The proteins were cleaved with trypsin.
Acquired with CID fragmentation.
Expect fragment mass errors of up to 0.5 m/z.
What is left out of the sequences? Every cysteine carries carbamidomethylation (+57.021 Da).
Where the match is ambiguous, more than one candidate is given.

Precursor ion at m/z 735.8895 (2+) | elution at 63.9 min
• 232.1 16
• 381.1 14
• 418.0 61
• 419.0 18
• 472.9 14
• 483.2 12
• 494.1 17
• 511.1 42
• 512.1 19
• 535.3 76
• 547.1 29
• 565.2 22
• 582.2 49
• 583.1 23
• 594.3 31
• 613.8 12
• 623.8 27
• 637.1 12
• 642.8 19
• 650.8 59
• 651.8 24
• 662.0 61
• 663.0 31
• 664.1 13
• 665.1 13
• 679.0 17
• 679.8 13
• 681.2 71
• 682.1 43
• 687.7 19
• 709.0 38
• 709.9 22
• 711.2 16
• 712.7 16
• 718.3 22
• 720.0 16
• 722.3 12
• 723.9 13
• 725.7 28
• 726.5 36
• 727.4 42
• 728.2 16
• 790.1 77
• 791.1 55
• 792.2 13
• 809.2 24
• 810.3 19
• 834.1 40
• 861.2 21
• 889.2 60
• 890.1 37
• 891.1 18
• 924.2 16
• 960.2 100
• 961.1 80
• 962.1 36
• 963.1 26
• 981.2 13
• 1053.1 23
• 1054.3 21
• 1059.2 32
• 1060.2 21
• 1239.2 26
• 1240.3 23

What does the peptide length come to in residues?
13 amino acid residues.

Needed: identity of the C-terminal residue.
Arginine (R).

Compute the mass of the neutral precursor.
1469.764 Da, the result of (m/z minus 1.00728) times 2.

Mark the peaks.
| m/z | ion |
|---|---|
| 960.2 | y8 |
| 790.1 | y6 |
| 681.2 | b7 |
| 662.0 | y5 |
| 418.0 | y3 |
| 889.2 | y7 |
| 650.8 | y11(2+) |
| 582.2 | b6 |
| 511.1 | b5 |
| 890.1 | y7 13C |
| 726.5 | precursor-H2O(2+) |
| 1059.2 | y9 |
| 663.0 | y5 13C |
| 594.3 | y10(2+) |
| 547.1 | y4 |
| 809.2 | b8 |
| 583.1 | b6 13C |
| 565.2 | b6-NH3 |
| 1060.2 | y9 13C |
| 512.1 | b5 13C |
| 419.0 | y3 13C |
| 494.1 | b5-NH3 |
| 924.2 | b9 |
| 483.2 | a5 |

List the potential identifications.
GILQVAVQDEWGR, 99%